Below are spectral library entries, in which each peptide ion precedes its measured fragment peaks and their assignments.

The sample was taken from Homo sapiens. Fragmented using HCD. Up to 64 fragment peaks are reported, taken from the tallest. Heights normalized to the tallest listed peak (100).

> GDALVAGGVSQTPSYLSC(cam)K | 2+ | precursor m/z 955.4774
105.07	6	?
118.03	6	?
129.10	10	y1-H2O
130.09	6	y1-NH3
147.11	12	y1
157.13	9	internal AL-CO
183.15	9	?
185.13	17	internal AL
185.17	11	internal LV-CO
213.16	6	internal LV
216.10	9	a3
239.18	6	?
244.09	100	b3
248.07	7	internal SC(cam)
257.16	9	?
272.13	12	?
284.20	16	internal ALV
285.16	11	internal VAGG
298.14	14	?
300.16	6	internal DAL
307.14	19	y2
311.17	12	?
312.16	10	?
315.13	10	?
329.18	38	a4
339.17	8	b4-H2O
343.17	20	?
357.18	63	b4
369.18	14	?
383.19	8	?
394.18	46	y3
400.22	9	?
411.23	21	?
414.20	9	internal SQTP
428.21	13	?
428.25	18	a5
438.24	7	b5-H2O
456.25	28	b5
482.26	9	?
485.24	8	?
499.29	8	a6
507.26	18	y4
524.27	10	?
527.29	14	b6
584.30	9	b7
589.28	7	?
641.33	17	b8
670.32	13	y5
757.36	6	y6
837.39	8	y7-NH3
854.41	71	y7
957.46	7	?
1066.49	8	y9-NH3
1083.51	9	y9
1170.55	40	y10
1270.61	8	?
1326.64	12	y12
1327.65	14	y12 iso1
1383.67	27	y13
1384.66	32	y13 iso1
1437.66	6	y14-NH3
1454.71	25	y14
1455.71	32	y14 iso1
1554.74	8	?
Probability correct: 99%

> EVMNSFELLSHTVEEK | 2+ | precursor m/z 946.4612
110.07	9	immonium H
118.50	3	?
120.08	11	immonium F
129.10	21	y1-H2O
130.09	6	y1-NH3
136.08	6	?
147.11	23	y1
181.51	4	?
183.11	10	?
191.12	5	?
201.12	64	a2
202.08	11	internal NS
211.11	8	b2-H2O
219.11	10	?
229.12	64	b2
240.14	8	?
246.09	21	internal MN
258.15	23	y2-H2O
276.16	34	y2
333.12	12	internal MNS
342.15	22	b3-H2O
360.16	7	b3
369.17	5	?
387.19	36	y3-H2O
405.20	29	y3
411.17	11	?
435.17	6	?
473.77	5	?
478.19	12	internal NSFE
504.27	24	y4
543.22	21	b5-H2O
554.26	6	?
561.23	10	b5
592.20	7	?
605.31	30	y5
674.42	7	?
683.30	8	?
701.35	7	y12-NH3++
719.40	7	?
742.37	39	y6
766.89	30	y13++
829.41	100	y7
832.41	44	y14++
881.93	11	y15++
928.94	7	?
937.46	38	precursor-H2O++
942.49	69	y8
1037.55	8	y9-H2O
1055.57	59	y9
1130.62	26	?
1184.61	54	y10
1229.67	13	?
1331.69	37	y11
1392.30	11	?
1418.72	34	y12
1532.76	12	y13
1533.82	9	?
Probability correct: 99%